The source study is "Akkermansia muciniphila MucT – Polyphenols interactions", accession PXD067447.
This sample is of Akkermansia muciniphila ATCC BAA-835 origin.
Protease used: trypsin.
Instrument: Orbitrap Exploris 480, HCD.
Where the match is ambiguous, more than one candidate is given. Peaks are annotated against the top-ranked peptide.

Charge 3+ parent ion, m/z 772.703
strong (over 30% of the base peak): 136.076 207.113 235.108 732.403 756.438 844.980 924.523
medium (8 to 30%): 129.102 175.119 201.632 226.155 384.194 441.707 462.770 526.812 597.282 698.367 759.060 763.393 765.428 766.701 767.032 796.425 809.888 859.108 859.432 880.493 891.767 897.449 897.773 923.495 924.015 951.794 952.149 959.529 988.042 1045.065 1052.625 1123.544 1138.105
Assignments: 175.119 y1, 201.632 y3++, 384.194 y6++, 441.707 y7++, 597.282 y10++, 1123.544 b11, 766.701 prec-H2O+++, 767.032 prec-NH3+++, 136.076 imm Y
Top hit: AGRGENIPEAQPVDDSYDARR
Certainty: probable
Modified residues: none
Calculated monoisotopic mass: 2315.0890 Da
Explained intensity: 21%
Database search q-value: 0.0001
Species: Akkermansia muciniphila